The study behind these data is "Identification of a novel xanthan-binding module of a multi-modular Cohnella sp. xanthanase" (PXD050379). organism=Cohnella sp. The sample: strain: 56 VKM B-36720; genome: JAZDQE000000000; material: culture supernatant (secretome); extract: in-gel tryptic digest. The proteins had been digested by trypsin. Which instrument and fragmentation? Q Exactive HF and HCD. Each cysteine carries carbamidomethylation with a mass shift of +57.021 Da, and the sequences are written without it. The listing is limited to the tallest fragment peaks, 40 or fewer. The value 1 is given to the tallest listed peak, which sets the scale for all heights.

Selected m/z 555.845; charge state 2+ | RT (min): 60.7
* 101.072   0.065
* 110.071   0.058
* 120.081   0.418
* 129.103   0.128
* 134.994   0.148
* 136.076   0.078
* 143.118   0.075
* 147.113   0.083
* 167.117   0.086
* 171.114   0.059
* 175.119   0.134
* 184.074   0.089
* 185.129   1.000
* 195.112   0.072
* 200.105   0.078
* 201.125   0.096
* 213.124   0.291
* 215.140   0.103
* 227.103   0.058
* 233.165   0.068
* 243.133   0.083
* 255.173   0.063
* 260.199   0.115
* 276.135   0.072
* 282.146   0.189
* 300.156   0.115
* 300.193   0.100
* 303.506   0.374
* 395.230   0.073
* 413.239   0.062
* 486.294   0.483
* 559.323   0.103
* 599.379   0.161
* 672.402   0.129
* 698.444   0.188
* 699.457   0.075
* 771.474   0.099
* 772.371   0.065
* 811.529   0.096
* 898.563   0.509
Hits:
  (ac)-AVSLVLPELK	80%
  anything else	20%
Peak assignments:
* 101.072   0.065 [?]
* 110.071   0.058 [?]
* 120.081   0.418 [?]
* 129.103   0.128 [y1-H2O]
* 134.994   0.148 [?]
* 136.076   0.078 [?]
* 143.118   0.075 [?]
* 147.113   0.083 [y1]
* 167.117   0.086 [?]
* 171.114   0.059 [?]
* 175.119   0.134 [?]
* 184.074   0.089 [?]
* 185.129   1.000 [a2]
* 195.112   0.072 [b2-H2O]
* 200.105   0.078 [?]
* 201.125   0.096 [int. SL]
* 213.124   0.291 [b2]
* 215.140   0.103 [int. EL-CO]
* 227.103   0.058 [int. PE]
* 233.165   0.068 [?]
* 243.133   0.083 [int. EL]
* 255.173   0.063 [?]
* 260.199   0.115 [y2]
* 276.135   0.072 [?]
* 282.146   0.189 [b3-H2O]
* 300.156   0.115 [b3]
* 300.193   0.100 [y5^2]
* 303.506   0.374 [?]
* 395.230   0.073 [b4-H2O]
* 413.239   0.062 [b4]
* 486.294   0.483 [y4]
* 559.323   0.103 [?]
* 599.379   0.161 [y5]
* 672.402   0.129 [?]
* 698.444   0.188 [y6]
* 699.457   0.075 [?]
* 771.474   0.099 [?]
* 772.371   0.065 [?]
* 811.529   0.096 [y7]
* 898.563   0.509 [y8]